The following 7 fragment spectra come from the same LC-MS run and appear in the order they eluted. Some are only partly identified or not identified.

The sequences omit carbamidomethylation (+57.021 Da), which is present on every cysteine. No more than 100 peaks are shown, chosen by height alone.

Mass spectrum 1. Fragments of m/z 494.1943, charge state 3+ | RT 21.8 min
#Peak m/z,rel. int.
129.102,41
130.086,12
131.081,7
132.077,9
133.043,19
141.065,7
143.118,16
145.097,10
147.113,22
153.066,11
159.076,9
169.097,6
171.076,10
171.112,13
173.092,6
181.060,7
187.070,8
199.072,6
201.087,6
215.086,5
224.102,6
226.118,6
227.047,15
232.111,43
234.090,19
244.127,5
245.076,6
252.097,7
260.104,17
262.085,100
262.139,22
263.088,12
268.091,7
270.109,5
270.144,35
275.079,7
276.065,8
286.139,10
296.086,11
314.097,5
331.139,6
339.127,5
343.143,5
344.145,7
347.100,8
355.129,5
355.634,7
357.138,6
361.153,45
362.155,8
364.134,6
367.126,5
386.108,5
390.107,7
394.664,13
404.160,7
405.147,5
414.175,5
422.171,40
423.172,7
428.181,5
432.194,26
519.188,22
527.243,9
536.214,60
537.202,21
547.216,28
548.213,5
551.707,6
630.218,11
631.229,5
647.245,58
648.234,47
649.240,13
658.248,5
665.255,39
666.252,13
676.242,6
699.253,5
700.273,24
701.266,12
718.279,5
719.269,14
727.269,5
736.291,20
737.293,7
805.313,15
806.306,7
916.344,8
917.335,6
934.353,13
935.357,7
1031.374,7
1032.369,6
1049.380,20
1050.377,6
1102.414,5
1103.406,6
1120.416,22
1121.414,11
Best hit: TCVADES[Dehydrated]AENCDK
How sure: moderate
Runners-up: TCVADE[Dehydrated]SAENCDK (very weak)
These differ only in where the modification sits.
Fragment assignments (top candidate): 147.113 (y1) | 262.139 (y2) | 422.171 (y3) | 536.214 (y4) | 665.255 (y5) | 736.291 (y6) | 805.313 (y7) | 934.353 (y8) | 1049.380 (y9) | 1120.416 (y10) | 262.085 (b2) | 361.153 (b3) | 432.194 (b4) | 547.216 (b5) | 129.102 (y1-H2O) | 130.086 (y1-NH3) | 244.127 (y2-H2O) | 404.160 (y3-H2O) | 405.147 (y3-NH3) | 519.188 (y4-NH3) | 647.245 (y5-H2O) | 648.234 (y5-NH3) | 718.279 (y6-H2O) | 719.269 (y6-NH3) | 916.344 (y8-H2O) | 917.335 (y8-NH3) | 1031.374 (y9-H2O) | 1102.414 (y10-H2O) | 551.707 (y10-H2O^2) | 343.143 (b3-H2O) | 414.175 (b4-H2O) | 658.248 (b6-H2O) | 727.269 (b7-H2O) | 234.090 (a2) | 141.065 (internal S[Dehydrated]A) | 143.118 (internal VA-CO) | 159.076 (internal AD-CO) | 171.076 (internal ES[Dehydrated]-CO) | 171.112 (internal VA) | 173.092 (internal AE-CO) | 181.060 (internal ES[Dehydrated]-H2O) | 187.070 (internal AD) | 199.072 (internal ES[Dehydrated]) | 201.087 (internal AE) | 232.111 (internal CV-CO) | 245.076 (internal DE) | 252.097 (internal ES[Dehydrated]A-H2O) | 260.104 (internal CV) | 270.109 (internal ES[Dehydrated]A) | 275.079 (internal NC) | 276.065 (internal CD) | 286.139 (internal VAD) | 296.086 (internal DES[Dehydrated]-H2O) | 314.097 (internal DES[Dehydrated]) | 390.107 (internal NCD) | 133.043 (C(cam) immonium) | 263.088 (b2 13C) | 362.155 (b3 13C) | 423.172 (y3 13C) | 649.240 (y5-NH3 13C) | 666.252 (y5 13C) | 737.293 (y6 13C) | 935.357 (y8 13C) | 1032.369 (y9-H2O 13C) | 1050.377 (y9 13C) | 1121.414 (y10 13C)

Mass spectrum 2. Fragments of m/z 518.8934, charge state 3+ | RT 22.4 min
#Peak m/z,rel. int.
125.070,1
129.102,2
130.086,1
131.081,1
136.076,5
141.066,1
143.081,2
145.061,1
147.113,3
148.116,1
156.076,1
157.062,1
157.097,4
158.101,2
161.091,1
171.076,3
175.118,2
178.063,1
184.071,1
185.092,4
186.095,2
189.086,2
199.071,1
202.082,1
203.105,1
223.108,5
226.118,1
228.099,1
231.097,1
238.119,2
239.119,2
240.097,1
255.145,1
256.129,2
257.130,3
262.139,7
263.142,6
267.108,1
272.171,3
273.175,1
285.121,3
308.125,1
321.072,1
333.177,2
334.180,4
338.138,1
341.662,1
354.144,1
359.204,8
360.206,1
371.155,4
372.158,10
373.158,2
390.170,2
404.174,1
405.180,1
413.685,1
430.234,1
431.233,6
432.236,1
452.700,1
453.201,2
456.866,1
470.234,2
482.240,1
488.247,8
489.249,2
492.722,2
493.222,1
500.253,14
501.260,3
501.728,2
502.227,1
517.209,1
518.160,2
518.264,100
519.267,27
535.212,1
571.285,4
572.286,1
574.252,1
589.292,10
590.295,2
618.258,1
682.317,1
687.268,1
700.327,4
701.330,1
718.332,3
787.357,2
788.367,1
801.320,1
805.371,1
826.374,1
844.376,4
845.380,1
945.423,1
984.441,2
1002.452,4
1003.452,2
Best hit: no confident match

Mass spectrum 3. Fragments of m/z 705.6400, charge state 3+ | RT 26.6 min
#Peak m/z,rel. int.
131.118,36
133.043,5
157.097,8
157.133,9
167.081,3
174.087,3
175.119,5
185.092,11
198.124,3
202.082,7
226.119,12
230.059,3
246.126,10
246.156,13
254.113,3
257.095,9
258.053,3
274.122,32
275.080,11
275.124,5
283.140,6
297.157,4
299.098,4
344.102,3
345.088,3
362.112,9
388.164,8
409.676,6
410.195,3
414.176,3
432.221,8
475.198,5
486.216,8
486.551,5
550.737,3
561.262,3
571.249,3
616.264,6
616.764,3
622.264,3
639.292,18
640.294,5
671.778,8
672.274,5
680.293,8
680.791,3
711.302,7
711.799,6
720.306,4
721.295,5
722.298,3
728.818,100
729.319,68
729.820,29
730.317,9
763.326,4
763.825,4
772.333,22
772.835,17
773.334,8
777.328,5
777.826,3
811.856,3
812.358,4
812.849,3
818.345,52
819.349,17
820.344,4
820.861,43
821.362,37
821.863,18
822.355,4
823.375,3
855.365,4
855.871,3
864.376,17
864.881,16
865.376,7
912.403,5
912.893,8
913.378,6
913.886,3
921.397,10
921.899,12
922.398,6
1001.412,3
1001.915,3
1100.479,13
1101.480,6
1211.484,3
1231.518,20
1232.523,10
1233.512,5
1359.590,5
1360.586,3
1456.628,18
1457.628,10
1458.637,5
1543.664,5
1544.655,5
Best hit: LCNSPSPQMN[Ammonia-loss]GKPCEGEAR
How sure: moderate
Fragment assignments: 175.119 (y1) | 246.156 (y2) | 432.221 (y4) | 561.262 (y5) | 721.295 (y6) | 818.345 (y7) | 409.676 (y7^2) | 1100.479 (y10) | 550.737 (y10^2) | 1231.518 (y11) | 616.264 (y11^2) | 680.293 (y12^2) | 1456.628 (y13) | 728.818 (y13^2) | 1543.664 (y14) | 772.333 (y14^2) | 820.861 (y15^2) | 864.376 (y16^2) | 921.397 (y17^2) | 1001.412 (y18^2) | 274.122 (b2) | 388.164 (b3) | 475.198 (b4) | 671.778 (y12-NH3^2) | 720.306 (y13-NH3^2) | 763.326 (y14-H2O^2) | 811.856 (y15-H2O^2) | 855.365 (y16-H2O^2) | 912.893 (y17-NH3^2) | 246.126 (a2) | 157.097 (internal SP-CO) | 167.081 (internal SP-H2O) | 174.087 (internal NS-CO) | 185.092 (internal SP) | 198.124 (internal PQ-CO) | 202.082 (internal NS) | 226.119 (internal PQ) | 275.080 (internal CN) | 283.140 (internal N[Ammonia-loss]GK) | 344.102 (internal CNS-H2O) | 362.112 (internal CNS) | 639.292 (internal PQMN[Ammonia-loss]GK) | 133.043 (C(cam) immonium) | 275.124 (b2 13C) | 616.764 (y11^2 13C) | 640.294 (internal PQMN[Ammonia-loss]GK 13C) | 672.274 (y12-NH3^2 13C) | 680.791 (y12^2 13C) | 722.298 (y6 13C) | 729.319 (y13^2 13C) | 729.820 (y13^2 13C2) | 730.317 (y13^2 13C3) | 763.825 (y14-H2O^2 13C) | 772.835 (y14^2 13C) | 773.334 (y14^2 13C2) | 812.358 (y15-H2O^2 13C) | 819.349 (y7 13C) | 821.362 (y15^2 13C) | 821.863 (y15^2 13C2) | 855.871 (y16-H2O^2 13C) | 864.881 (y16^2 13C) | 865.376 (y16^2 13C2) | 921.899 (y17^2 13C) | 922.398 (y17^2 13C2) | 1001.915 (y18^2 13C) | 1101.480 (y10 13C) | 1232.523 (y11 13C) | 1457.628 (y13 13C) | 1458.637 (y13 13C2) | 1544.655 (y14 13C)

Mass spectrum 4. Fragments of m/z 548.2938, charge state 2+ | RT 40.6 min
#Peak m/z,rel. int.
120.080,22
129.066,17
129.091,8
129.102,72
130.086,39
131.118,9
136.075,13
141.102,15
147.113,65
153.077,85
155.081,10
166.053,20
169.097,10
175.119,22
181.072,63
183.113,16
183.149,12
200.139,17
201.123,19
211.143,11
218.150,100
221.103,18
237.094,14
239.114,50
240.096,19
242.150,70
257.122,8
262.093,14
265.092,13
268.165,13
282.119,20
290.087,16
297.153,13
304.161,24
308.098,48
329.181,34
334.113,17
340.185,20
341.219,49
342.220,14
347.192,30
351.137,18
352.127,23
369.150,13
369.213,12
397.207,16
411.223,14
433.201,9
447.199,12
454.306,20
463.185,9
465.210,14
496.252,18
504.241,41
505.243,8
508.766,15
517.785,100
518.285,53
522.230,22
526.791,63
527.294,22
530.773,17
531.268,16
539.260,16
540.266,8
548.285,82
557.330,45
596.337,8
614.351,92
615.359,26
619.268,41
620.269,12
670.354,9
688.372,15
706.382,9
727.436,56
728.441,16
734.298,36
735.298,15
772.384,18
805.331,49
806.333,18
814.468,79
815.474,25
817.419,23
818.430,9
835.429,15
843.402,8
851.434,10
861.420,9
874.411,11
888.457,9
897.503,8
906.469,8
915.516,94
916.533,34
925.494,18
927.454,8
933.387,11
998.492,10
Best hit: [Carbamyl]-HTSLGPLEAK
How sure: strong
Mass error: +0.9 ppm | Explained intensity: 41%
Fragment assignments: 147.113 (y1) | 218.150 (y2) | 347.192 (y3) | 557.330 (y5) | 614.351 (y6) | 727.436 (y7) | 814.468 (y8) | 915.516 (y9) | 181.072 (b1) | 282.119 (b2) | 369.150 (b3) | 539.260 (b5) | 129.102 (y1-H2O) | 130.086 (y1-NH3) | 200.139 (y2-H2O) | 201.123 (y2-NH3) | 329.181 (y3-H2O) | 596.337 (y6-H2O) | 897.503 (y9-H2O) | 153.077 (a1) | 268.165 (internal LGP) | 340.185 (internal PLE) | 397.207 (internal GPLE) | 411.223 (internal PLEA) | 540.266 (b5 13C) | 615.359 (y6 13C) | 728.441 (y7 13C) | 815.474 (y8 13C)

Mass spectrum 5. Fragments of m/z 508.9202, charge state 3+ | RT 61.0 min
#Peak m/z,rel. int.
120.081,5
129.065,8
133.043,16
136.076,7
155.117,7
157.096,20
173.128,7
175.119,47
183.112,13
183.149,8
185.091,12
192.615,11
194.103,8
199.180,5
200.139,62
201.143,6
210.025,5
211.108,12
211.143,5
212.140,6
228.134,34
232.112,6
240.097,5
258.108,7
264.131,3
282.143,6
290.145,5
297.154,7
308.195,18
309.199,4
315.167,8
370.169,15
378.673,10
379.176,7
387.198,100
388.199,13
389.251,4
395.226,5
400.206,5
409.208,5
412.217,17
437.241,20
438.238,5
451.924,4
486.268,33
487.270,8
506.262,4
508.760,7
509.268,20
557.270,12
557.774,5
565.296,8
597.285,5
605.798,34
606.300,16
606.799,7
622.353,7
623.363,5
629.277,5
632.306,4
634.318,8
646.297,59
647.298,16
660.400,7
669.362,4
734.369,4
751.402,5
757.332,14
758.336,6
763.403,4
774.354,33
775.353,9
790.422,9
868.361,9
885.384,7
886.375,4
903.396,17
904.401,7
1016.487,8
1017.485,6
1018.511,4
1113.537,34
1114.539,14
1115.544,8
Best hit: NLSPPLEQCVPDR
How sure: very strong
Mass error: -1.0 ppm | Explained intensity: 82% | Cleavage: one end was not made by the enzyme
Fragment assignments: 175.119 (y1) | 290.145 (y2) | 387.198 (y3) | 194.103 (y3^2) | 486.268 (y4) | 646.297 (y5) | 774.354 (y6) | 903.396 (y7) | 1016.487 (y8) | 1113.537 (y9) | 557.270 (y9^2) | 605.798 (y10^2) | 228.134 (b2) | 315.167 (b3) | 412.217 (b4) | 622.353 (b6) | 751.402 (b7) | 370.169 (y3-NH3) | 629.277 (y5-NH3) | 757.332 (y6-NH3) | 378.673 (y6-H2O^2) | 885.384 (y7-H2O) | 886.375 (y7-NH3) | 597.285 (y10-NH3^2) | 211.108 (b2-NH3) | 297.154 (b3-H2O) | 734.369 (b7-NH3) | 200.139 (a2) | 157.096 (internal SP-CO) | 183.149 (internal PL-CO) | 185.091 (internal SP) | 211.143 (internal PL) | 240.097 (internal EQ-H2O) | 258.108 (internal EQ) | 282.143 (internal SPP) | 308.195 (internal PPL) | 395.226 (internal LSPP) | 437.241 (internal PPLE) | 565.296 (internal PPLEQ) | 133.043 (C(cam) immonium) | 201.143 (a2 13C) | 309.199 (internal PPL 13C) | 379.176 (y6-H2O^2 13C) | 388.199 (y3 13C) | 487.270 (y4 13C) | 557.774 (y9^2 13C) | 606.300 (y10^2 13C) | 606.799 (y10^2 13C2) | 647.298 (y5 13C) | 758.336 (y6-NH3 13C) | 775.353 (y6 13C) | 904.401 (y7 13C) | 1017.485 (y8 13C) | 1114.539 (y9 13C) | 1115.544 (y9 13C2)

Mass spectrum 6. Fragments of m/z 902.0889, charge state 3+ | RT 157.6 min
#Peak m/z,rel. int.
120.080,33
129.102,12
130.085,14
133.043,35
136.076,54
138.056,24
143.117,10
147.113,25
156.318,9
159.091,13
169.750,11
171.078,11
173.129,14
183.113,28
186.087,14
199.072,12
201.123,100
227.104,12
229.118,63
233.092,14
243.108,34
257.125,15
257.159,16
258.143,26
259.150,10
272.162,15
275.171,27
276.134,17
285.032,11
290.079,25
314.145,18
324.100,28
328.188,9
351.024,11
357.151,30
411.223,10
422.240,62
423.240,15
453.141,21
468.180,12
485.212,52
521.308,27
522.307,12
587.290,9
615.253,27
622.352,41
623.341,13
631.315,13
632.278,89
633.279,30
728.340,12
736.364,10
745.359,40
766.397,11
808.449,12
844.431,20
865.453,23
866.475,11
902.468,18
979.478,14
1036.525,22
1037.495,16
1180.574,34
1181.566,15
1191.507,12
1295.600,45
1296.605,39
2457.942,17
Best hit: [Carbamyl]-ANQQFLVYCEIDGSGNGWTVFQK
How sure: very weak
Fragment assignments: 147.113 (y1) | 275.171 (y2) | 422.240 (y3) | 521.308 (y4) | 622.352 (y5) | 865.453 (y7) | 1036.525 (y9) | 1180.574 (y11) | 1295.600 (y12) | 357.151 (b3) | 485.212 (b4) | 632.278 (b5) | 745.359 (b6) | 844.431 (b7) | 129.102 (y1-H2O) | 130.085 (y1-NH3) | 257.159 (y2-H2O) | 258.143 (y2-NH3) | 468.180 (b4-NH3) | 615.253 (b5-NH3) | 728.340 (b6-NH3) | 173.129 (internal TV-CO) | 183.113 (internal TV-H2O) | 201.123 (internal TV) | 229.118 (internal ID) | 243.108 (internal NQ) | 257.125 (internal QQ) | 276.134 (internal QF) | 290.079 (internal CE) | 324.100 (internal YC) | 453.141 (internal YCE) | 120.080 (F immonium) | 133.043 (C(cam) immonium) | 136.076 (Y immonium) | 159.091 (W immonium) | 423.240 (y3 13C) | 522.307 (y4 13C) | 633.279 (b5 13C) | 1296.605 (y12 13C)

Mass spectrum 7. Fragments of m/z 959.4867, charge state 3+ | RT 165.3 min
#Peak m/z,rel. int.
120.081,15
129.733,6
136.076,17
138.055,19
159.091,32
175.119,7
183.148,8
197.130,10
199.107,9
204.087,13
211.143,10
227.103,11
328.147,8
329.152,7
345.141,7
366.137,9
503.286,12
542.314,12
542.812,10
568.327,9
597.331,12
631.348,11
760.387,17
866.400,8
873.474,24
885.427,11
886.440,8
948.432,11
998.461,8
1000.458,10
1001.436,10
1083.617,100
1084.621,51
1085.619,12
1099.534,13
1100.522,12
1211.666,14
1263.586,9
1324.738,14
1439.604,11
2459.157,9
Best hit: SEQLNDLTYDMEILQPLLEQGASLR
How sure: strong
Mass error: +3.8 ppm | Explained intensity: 58% | Cleavage: one end was not made by the enzyme
Fragment assignments: 175.119 (y1) | 503.286 (y5) | 631.348 (y6) | 760.387 (y7) | 873.474 (y8) | 1083.617 (y10) | 542.314 (y10^2) | 1211.666 (y11) | 1324.738 (y12) | 345.141 (b3) | 1439.604 (b12) | 597.331 (y11-H2O^2) | 183.148 (internal PL-CO) | 211.143 (internal PL) | 136.076 (Y immonium) | 542.812 (y10^2 13C) | 1084.621 (y10 13C) | 1085.619 (y10 13C2)

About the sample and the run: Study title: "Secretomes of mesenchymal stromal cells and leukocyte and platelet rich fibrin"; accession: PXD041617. The origin of the sample is Homo sapiens. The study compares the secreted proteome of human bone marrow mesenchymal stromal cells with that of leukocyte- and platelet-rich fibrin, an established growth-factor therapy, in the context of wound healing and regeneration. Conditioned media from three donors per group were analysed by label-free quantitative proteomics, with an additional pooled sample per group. Conditioned media (48 h supplement-free culture or L-PRF), 3 kDa ultrafiltration, BCA assay, 10 µg protein trypsin digested; 0.5 µg peptides on Ultimate 3000 nano-LC with Orbitrap Exploris 480, label-free quantitation. Proteolysis was carried out with trypsin. Dissociation method: HCD.